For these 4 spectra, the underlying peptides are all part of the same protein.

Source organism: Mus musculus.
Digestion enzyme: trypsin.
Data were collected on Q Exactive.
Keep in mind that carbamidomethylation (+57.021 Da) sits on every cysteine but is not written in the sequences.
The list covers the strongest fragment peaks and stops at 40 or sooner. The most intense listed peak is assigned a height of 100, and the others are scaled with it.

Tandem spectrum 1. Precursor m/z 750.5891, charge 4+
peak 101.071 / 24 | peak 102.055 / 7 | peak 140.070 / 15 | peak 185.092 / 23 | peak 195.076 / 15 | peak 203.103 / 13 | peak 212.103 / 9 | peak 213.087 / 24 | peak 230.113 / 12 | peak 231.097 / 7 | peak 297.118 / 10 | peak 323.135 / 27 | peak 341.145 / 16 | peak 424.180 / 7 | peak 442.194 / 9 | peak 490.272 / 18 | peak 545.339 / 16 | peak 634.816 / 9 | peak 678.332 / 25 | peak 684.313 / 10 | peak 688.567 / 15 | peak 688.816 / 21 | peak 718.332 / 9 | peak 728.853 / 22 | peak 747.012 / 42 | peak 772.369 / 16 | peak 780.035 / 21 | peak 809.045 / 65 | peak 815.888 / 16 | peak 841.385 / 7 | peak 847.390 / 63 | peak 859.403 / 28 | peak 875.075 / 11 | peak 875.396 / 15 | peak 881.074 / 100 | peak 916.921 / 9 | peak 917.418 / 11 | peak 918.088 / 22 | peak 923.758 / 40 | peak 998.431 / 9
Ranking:
#1 ETQTDSVSRYDSSSTSSSDRYDSLLGR (0.99)
Annotation: immonium Q = 101.071, a1 = 102.055, a2 = 203.103, internal-TQ-H2O = 212.103, b2-H2O = 213.087, internal-TQ = 230.113, b2 = 231.097, b3-H2O = 341.145, b4-H2O = 442.194, y8^2+ = 490.272, y5 = 545.339, y11^2+ = 634.816, y12^2+ = 678.332, y26^4+ = 718.332, y13^2+ = 728.853, y20^3+ = 747.012, y14^2+ = 772.369, y21^3+ = 780.035, y22^3+ = 809.045, y15^2+ = 815.888, y23^3+ = 847.390, y16^2+ = 859.403, y24^3+ = 881.074, y17^2+ = 916.921, y17^2+ isotope = 917.418, y25^3+ = 923.758

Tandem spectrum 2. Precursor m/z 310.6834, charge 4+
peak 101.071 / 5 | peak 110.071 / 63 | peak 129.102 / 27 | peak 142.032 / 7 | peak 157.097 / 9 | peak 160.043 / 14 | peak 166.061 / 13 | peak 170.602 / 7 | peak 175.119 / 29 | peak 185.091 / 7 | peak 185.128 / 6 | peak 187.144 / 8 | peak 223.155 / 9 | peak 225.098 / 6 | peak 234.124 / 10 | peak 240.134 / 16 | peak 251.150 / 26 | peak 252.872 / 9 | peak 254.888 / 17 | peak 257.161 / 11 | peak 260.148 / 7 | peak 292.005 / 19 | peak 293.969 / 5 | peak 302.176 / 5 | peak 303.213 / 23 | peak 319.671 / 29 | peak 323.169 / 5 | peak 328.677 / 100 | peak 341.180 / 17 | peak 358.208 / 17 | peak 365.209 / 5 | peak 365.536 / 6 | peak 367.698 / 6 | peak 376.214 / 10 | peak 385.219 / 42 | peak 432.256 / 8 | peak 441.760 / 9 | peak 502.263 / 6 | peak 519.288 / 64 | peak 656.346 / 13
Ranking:
#1 KQTLLHSEKR (0.99)
Annotation: immonium Q = 101.071, immonium H = 110.071, b3-H2O^2+ = 170.602, y1 = 175.119, internal-LH-CO = 223.155, internal-HS = 225.098, b2-NH3 = 240.134, internal-LH = 251.150, b2 = 257.161, y4^2+ = 260.148, y2 = 303.213, y5-H2O^2+ = 319.671, y5^2+ = 328.677, b3-NH3 = 341.180, b3 = 358.208, y6-H2O^2+ = 376.214, y6^2+ = 385.219, y3 = 432.256, y7^2+ = 441.760, y4-NH3 = 502.263, y4 = 519.288, y5 = 656.346

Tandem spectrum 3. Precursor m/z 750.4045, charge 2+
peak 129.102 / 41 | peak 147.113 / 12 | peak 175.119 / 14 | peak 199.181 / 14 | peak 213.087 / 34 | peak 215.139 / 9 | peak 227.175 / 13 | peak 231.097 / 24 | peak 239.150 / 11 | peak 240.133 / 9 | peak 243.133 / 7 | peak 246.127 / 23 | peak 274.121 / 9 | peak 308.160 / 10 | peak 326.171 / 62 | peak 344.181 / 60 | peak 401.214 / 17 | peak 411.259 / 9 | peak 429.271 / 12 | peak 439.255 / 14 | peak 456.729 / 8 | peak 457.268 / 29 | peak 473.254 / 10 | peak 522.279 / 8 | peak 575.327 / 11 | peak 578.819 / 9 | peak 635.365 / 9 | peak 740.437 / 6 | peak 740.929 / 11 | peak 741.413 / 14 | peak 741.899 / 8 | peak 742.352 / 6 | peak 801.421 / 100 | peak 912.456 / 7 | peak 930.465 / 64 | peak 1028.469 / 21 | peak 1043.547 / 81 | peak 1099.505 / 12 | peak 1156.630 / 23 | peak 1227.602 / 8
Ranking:
#1 ETLIIEPEKNASR (0.99)
Annotation: y1 = 175.119, internal-LI-CO = 199.181, b2-H2O = 213.087, internal-TL = 215.139, internal-LI = 227.175, b2 = 231.097, internal-IE = 243.133, b3-H2O = 326.171, b3 = 344.181, y7^2+ = 401.214, a4 = 429.271, b4-H2O = 439.255, y8-H2O^2+ = 456.729, b4 = 457.268, y9^2+ = 522.279, y5 = 575.327, y10^2+ = 578.819, y11^2+ = 635.365, precursor-NH3^2+ = 741.899, y7 = 801.421, y8-H2O = 912.456, y8 = 930.465, y9 = 1043.547, y10 = 1156.630

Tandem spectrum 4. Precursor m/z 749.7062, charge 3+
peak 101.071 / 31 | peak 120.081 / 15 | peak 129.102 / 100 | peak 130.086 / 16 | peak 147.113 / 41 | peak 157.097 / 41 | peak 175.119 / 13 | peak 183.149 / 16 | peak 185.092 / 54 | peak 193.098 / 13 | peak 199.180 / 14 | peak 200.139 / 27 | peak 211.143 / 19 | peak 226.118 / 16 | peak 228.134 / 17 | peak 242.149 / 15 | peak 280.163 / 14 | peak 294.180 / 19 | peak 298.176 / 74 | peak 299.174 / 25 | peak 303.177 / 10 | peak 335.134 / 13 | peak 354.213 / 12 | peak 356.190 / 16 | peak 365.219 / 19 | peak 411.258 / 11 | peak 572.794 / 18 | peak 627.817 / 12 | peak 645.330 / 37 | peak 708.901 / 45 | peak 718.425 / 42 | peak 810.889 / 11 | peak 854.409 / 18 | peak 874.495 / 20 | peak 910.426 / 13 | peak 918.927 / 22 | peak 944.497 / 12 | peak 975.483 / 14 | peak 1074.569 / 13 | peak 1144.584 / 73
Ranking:
#1 SPLIESTANMENNQPQKAFK (0.99)
Annotation: immonium Q = 101.071, immonium F = 120.081, y1-H2O = 129.102, y1-NH3 = 130.086, y1 = 147.113, a2 = 157.097, internal-PL-CO = 183.149, b2 = 185.092, internal-KA = 200.139, internal-PL = 211.143, internal-QP = 226.118, b3-H2O = 280.163, y2 = 294.180, b3 = 298.176, internal-PQK = 354.213, y3 = 365.219, b4 = 411.258, y6 = 718.425, y14^2+ = 810.889, y15^2+ = 854.409, y16-NH3^2+ = 910.426, y16^2+ = 918.927, y17^2+ = 975.483, y9 = 1074.569

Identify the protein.
Protein phosphatase 1 regulatory subunit 12A (Ppp1r12a, Q9DBR7).

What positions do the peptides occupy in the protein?
KQTLLHSEKR (286-295), SPLIESTANMENNQPQKAFK (299-318), ETLIIEPEKNASR (321-333), ETQTDSVSRYDSSSTSSSDRYDSLLGR (880-906).

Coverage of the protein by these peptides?
Together they cover 70 out of 1029 residues (7%).